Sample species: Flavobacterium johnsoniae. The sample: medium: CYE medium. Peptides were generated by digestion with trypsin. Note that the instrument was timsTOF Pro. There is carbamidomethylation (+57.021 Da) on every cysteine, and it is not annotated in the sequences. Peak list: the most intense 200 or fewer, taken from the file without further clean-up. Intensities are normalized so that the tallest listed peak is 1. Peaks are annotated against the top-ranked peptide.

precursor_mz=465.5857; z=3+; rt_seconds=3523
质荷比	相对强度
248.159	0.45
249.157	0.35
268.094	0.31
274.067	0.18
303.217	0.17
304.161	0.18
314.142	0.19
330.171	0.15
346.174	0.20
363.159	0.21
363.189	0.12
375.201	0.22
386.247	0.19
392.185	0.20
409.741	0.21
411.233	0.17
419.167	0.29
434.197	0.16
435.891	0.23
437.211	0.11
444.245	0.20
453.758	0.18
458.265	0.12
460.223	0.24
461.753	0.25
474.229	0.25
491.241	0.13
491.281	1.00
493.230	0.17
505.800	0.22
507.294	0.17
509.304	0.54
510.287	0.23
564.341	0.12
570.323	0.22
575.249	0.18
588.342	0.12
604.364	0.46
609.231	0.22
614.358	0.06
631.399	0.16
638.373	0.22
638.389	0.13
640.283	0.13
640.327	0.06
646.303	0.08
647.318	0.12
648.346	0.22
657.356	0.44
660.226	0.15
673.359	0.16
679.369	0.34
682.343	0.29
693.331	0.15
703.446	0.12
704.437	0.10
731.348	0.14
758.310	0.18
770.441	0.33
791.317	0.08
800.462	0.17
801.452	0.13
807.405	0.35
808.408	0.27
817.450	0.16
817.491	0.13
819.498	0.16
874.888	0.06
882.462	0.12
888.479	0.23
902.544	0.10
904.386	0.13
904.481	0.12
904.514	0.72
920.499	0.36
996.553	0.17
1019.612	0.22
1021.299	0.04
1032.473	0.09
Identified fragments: 248.16 -> y2; 363.19 -> y3; 491.28 -> y4; 604.36 -> y5; 703.45 -> y6; 817.49 -> y7; 904.51 -> y8; 509.30 -> y9++; 648.35 -> y11++; 491.24 -> b4; 904.48 -> b8; 800.46 -> y7-NH3; 444.25 -> y8-NH3++; 392.19 -> int(DYL); 458.27 -> int(LKDT)
Call: VDYLSNVLKDTK (90%)
Modified residues: none
Formula: C62H103N15O21
Calculated monoisotopic mass: 1393.7453 Da
Precursor mass error: -7.2 ppm
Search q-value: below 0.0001
From protein: ribonucleoside-diphosphate reductase (Fjoh_4066, A5FCJ5)
Protein's organism: Flavobacterium johnsoniae
Measured neutral mass: 1393.735 Da